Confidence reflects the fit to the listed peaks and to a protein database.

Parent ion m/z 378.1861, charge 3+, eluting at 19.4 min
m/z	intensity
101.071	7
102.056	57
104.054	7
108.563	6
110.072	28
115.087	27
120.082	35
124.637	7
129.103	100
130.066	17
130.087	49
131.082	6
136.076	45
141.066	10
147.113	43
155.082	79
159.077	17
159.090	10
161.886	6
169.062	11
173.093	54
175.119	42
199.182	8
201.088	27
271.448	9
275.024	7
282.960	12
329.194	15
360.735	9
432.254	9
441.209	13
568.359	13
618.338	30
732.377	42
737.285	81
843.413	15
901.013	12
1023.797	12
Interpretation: EAAENWREK (99%)
Chemical formula: C48H73N15O17
Precursor mass error: +4.9 ppm
Share of listed intensity explained: 47%
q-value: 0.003
Precursor neutral mass: 1131.536 Da
Residues whose order the peaks leave open: E1-A2, A3-E4, R7-E8
Labelled peaks:
m/z 147.113: y1
m/z 432.254: y3
m/z 618.338: y4
m/z 732.377: y5
m/z 201.088: b2
m/z 129.103: y1-H2O
m/z 130.087: y1-NH3
m/z 130.066: y2-NH3++
m/z 843.413: y6-H2O
m/z 102.056: a1
m/z 173.093: a2
m/z 159.090: imm. W

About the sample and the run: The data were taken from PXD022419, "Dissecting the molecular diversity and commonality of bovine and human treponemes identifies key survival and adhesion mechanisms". Recorded for this sample: material: cell pellet. The digesting enzyme was trypsin. Spectra were acquired on Q Exactive.